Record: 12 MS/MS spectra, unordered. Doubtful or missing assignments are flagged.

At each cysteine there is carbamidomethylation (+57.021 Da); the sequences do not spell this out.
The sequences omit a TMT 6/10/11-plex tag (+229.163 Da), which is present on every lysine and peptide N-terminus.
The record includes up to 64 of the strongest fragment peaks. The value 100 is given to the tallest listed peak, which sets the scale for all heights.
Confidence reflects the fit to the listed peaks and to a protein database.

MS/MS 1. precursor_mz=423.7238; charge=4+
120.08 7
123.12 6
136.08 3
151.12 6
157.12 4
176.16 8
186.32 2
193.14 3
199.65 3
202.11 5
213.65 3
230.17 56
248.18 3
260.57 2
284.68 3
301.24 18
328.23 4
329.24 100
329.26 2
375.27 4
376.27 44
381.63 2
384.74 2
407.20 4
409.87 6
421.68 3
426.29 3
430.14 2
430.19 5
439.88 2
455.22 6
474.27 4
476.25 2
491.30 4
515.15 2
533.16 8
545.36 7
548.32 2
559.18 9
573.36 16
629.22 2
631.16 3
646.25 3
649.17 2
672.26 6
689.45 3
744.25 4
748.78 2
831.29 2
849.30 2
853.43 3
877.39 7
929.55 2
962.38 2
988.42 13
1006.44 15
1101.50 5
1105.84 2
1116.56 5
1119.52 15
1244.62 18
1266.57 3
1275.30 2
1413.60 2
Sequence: unidentified
Measured neutral mass: 1690.866 Da

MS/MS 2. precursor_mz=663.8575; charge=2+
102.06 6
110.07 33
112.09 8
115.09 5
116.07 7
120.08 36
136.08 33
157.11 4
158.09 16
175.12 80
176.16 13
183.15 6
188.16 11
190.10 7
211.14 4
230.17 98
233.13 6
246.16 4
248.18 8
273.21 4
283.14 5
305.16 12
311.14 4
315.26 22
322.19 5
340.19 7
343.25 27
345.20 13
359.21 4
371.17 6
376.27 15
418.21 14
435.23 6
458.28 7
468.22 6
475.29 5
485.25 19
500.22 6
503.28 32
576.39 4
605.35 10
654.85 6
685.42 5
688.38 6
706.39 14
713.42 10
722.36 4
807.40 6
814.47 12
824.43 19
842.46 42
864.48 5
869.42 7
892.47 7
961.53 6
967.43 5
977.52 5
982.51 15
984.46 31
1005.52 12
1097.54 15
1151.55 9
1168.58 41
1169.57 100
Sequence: ICPLEYFR (0.90)
Theoretical neutral mass: 1325.7005 Da; Bond coverage: 6 of 7; Protein's organism: Nematostella vectensis; Measured neutral mass: 1325.700 Da; Residues the ladder does not order: P3-L4
Ion assignments: 175.12 -> y1; 322.19 -> y2; 485.25 -> y3; 824.43 -> y6; 984.46 -> y7; 343.25 -> b1; 503.28 -> b2; 713.42 -> b4; 842.46 -> b5; 1005.52 -> b6; 157.11 -> y1-H2O; 158.09 -> y1-NH3; 305.16 -> y2-NH3; 468.22 -> y3-NH3; 807.40 -> y6-NH3; 967.43 -> y7-NH3; 315.26 -> a1; 475.29 -> a2; 685.42 -> a4; 814.47 -> a5; 977.52 -> a6; 654.85 -> precursor-H2O 2+; 183.15 -> int. PL-CO; 211.14 -> int. PL; 283.14 -> int. YF-CO; 311.14 -> int. YF; 340.19 -> int. PLE; 371.17 -> int. CPL; 500.22 -> int. CPLE; 102.06 -> immonium E; 112.09 -> immonium R-NH3; 120.08 -> immonium F; 136.08 -> immonium Y; 230.17 -> whole tag

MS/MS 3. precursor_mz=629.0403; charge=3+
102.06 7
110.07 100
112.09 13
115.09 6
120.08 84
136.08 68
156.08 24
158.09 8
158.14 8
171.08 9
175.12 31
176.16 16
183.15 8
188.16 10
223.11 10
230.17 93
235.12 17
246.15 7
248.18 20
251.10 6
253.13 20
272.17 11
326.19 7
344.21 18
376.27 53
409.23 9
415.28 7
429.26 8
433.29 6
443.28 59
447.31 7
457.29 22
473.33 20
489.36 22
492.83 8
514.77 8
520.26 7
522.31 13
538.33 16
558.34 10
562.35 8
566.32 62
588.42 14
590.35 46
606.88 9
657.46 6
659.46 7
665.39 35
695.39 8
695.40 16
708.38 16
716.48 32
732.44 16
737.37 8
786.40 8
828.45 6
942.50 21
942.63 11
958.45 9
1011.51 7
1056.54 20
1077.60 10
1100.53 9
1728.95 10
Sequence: QAHVYNNIGAVLK (0.99)
Theoretical neutral mass: 1884.0987 Da; Bond coverage: 11 of 12; Measured neutral mass: 1884.099 Da; Residues the ladder does not order: Q1-A2
Ion assignments: 376.27 -> y1; 489.36 -> y2; 588.42 -> y3; 659.46 -> y4; 716.48 -> y5; 415.28 -> y6 2+; 429.26 -> b2; 566.32 -> b3; 665.39 -> b4; 828.45 -> b5; 942.50 -> b6; 1056.54 -> b7; 520.26 -> b7-NH3 2+; 538.33 -> a3; 110.07 -> immonium H; 136.08 -> immonium Y; 230.17 -> whole tag

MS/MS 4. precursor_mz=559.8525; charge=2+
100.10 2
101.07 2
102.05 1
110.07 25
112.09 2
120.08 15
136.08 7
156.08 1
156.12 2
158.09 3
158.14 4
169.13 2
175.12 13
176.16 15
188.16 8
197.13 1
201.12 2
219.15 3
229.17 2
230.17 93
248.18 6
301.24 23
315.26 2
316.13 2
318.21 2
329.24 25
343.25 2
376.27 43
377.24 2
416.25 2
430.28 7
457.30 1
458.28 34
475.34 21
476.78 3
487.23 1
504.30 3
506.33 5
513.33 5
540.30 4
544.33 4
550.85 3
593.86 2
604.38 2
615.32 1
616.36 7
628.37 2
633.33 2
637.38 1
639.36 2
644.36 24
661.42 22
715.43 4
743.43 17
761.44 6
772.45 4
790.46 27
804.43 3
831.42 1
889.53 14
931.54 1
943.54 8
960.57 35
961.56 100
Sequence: no peptide assigned
Measured neutral mass: 1117.690 Da

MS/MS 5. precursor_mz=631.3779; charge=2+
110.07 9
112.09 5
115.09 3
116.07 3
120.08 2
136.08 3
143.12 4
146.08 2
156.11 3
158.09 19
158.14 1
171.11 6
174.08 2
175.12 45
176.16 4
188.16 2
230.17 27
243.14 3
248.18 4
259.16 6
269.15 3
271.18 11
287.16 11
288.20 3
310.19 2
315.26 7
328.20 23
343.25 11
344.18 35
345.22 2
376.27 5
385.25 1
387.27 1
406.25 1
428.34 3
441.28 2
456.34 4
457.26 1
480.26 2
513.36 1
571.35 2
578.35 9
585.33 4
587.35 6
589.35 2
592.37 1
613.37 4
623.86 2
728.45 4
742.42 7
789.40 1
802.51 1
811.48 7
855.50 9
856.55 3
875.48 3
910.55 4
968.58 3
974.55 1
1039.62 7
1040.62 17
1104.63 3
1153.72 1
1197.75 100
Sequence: LIGTGGM(ox)VIR (0.85)
Theoretical neutral mass: 1260.7427 Da; Bond coverage: 7 of 9; Protein's organism: Nematostella vectensis; Measured neutral mass: 1260.741 Da; Residues the ladder does not order: T4-G6
Ion assignments: 175.12 -> y1; 288.20 -> y2; 387.27 -> y3; 343.25 -> b1; 456.34 -> b2; 513.36 -> b3; 728.45 -> b6; 875.48 -> b7; 974.55 -> b8; 158.09 -> y1-NH3; 271.18 -> y2-NH3; 742.42 -> y8-CH4SO; 789.40 -> y8-NH3; 855.50 -> y9-CH4SO; 811.48 -> b7-CH4SO; 910.55 -> b8-CH4SO; 315.26 -> a1; 428.34 -> a2; 112.09 -> immonium R-NH3; 230.17 -> whole tag

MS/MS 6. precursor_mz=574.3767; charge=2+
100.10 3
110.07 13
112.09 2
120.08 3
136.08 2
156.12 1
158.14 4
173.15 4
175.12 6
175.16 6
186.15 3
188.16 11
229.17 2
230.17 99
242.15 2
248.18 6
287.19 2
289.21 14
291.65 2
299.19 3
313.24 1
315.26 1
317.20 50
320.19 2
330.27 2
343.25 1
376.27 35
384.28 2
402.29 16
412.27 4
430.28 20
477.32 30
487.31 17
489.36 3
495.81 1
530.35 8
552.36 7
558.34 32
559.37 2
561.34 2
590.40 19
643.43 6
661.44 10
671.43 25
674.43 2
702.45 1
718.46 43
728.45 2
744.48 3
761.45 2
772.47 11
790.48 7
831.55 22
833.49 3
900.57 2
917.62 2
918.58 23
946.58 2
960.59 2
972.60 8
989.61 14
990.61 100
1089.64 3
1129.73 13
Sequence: SIGALTK (0.90)
Theoretical neutral mass: 1146.7378 Da; Bond coverage: 6 of 6; Measured neutral mass: 1146.739 Da; Residues the ladder does not order: none
Ion assignments: 376.27 -> y1; 477.32 -> y2; 590.40 -> y3; 661.44 -> y4; 718.46 -> y5; 831.55 -> y6; 317.20 -> b1; 430.28 -> b2; 487.31 -> b3; 558.34 -> b4; 671.43 -> b5; 772.47 -> b6; 643.43 -> y4-H2O; 412.27 -> b2-H2O; 289.21 -> a1; 402.29 -> a2; 530.35 -> a4; 744.48 -> a6; 242.15 -> int. IGA; 230.17 -> whole tag

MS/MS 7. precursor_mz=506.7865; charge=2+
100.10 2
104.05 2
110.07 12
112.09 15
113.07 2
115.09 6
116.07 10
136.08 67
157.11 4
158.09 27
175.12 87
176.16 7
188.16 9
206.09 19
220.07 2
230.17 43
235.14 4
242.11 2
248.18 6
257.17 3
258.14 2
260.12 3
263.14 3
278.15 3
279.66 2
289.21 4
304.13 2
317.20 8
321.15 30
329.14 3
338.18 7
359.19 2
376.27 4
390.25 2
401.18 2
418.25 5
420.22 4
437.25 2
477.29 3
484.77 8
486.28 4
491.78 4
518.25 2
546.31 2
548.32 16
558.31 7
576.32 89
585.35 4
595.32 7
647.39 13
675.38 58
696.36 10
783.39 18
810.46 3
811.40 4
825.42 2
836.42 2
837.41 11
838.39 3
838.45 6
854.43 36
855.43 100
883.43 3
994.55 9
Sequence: STSAVYR (0.65)
Measured neutral mass: 1011.558 Da
Ion assignments: 175.12 -> y1; 338.18 -> y2; 437.25 -> y3; 595.32 -> y5; 696.36 -> y6; 317.20 -> b1; 418.25 -> b2; 576.32 -> b4; 675.38 -> b5; 838.45 -> b6; 157.11 -> y1-H2O; 158.09 -> y1-NH3; 321.15 -> y2-NH3; 420.22 -> y3-NH3; 558.31 -> b4-H2O; 289.21 -> a1; 390.25 -> a2; 477.29 -> a3; 548.32 -> a4; 647.39 -> a5; 235.14 -> int. VY-CO; 242.11 -> int. TSA-H2O; 258.14 -> int. SAV; 260.12 -> int. TSA; 263.14 -> int. VY; 359.19 -> int. TSAV; 112.09 -> immonium R-NH3; 136.08 -> immonium Y; 230.17 -> whole tag

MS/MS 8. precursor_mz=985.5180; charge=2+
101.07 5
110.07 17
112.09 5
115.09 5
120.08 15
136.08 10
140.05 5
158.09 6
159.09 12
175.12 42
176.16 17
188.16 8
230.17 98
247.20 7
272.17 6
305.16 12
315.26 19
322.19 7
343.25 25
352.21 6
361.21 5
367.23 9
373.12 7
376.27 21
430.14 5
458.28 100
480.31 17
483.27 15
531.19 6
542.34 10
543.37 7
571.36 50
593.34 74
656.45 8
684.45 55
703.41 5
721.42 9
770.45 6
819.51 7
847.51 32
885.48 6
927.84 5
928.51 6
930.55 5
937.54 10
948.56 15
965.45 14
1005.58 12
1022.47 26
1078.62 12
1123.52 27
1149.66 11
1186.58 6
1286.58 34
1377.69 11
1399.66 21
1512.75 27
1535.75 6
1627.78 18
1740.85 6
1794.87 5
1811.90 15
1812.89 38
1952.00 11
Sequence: no confident match
Measured neutral mass: 1969.021 Da

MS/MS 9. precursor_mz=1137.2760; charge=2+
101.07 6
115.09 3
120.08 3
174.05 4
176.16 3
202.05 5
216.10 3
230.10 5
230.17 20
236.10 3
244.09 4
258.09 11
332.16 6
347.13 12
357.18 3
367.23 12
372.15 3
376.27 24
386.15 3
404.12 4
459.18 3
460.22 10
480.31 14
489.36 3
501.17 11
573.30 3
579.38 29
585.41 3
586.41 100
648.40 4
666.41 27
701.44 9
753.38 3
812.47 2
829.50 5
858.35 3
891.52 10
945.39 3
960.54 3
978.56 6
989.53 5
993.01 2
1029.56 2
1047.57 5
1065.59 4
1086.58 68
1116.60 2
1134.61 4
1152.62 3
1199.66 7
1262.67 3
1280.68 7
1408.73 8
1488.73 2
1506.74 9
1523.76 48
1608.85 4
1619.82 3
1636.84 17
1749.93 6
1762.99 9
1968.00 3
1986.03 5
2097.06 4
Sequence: no confident match
Measured neutral mass: 2272.537 Da

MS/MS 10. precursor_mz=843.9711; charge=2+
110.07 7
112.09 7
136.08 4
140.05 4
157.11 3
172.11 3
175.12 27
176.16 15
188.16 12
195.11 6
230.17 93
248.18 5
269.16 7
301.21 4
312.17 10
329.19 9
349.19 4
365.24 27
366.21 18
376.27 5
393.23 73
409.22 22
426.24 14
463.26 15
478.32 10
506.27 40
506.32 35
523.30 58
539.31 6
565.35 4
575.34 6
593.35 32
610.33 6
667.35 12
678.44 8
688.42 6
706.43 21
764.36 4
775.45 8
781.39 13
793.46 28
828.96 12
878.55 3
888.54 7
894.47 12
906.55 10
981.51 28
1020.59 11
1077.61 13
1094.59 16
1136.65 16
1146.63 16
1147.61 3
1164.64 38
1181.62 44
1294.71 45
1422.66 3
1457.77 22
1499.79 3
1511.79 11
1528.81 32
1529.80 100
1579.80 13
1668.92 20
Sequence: unassigned
Measured neutral mass: 1685.928 Da

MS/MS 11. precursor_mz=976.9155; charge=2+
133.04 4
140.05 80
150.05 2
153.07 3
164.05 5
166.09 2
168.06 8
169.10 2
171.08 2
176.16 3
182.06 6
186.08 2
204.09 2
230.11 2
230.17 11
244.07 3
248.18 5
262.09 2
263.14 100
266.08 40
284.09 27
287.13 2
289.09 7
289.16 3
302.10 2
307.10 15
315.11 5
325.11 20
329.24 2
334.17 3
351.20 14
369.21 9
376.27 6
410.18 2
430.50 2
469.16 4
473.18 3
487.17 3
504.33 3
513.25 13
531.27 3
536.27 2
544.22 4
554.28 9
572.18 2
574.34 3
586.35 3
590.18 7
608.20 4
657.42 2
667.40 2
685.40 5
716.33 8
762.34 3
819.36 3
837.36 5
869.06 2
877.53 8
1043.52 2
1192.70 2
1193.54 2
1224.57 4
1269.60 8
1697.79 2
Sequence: none found
Measured neutral mass: 1951.816 Da

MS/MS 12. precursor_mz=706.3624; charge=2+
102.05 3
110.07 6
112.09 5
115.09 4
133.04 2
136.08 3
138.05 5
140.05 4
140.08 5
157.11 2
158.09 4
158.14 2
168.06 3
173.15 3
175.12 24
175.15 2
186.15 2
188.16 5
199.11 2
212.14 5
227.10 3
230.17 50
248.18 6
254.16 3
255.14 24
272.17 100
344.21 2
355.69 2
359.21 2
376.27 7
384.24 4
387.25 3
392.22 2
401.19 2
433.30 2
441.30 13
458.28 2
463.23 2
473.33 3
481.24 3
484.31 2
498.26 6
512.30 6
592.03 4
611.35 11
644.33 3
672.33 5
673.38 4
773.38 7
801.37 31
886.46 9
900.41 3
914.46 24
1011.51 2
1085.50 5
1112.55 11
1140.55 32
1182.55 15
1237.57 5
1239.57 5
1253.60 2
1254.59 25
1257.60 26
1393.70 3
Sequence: none found
Measured neutral mass: 1410.710 Da

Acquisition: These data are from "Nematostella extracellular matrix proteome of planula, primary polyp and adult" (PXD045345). The sample originates from Nematostella vectensis. The protease used was trypsin. What were the spectra measured on? Q Exactive.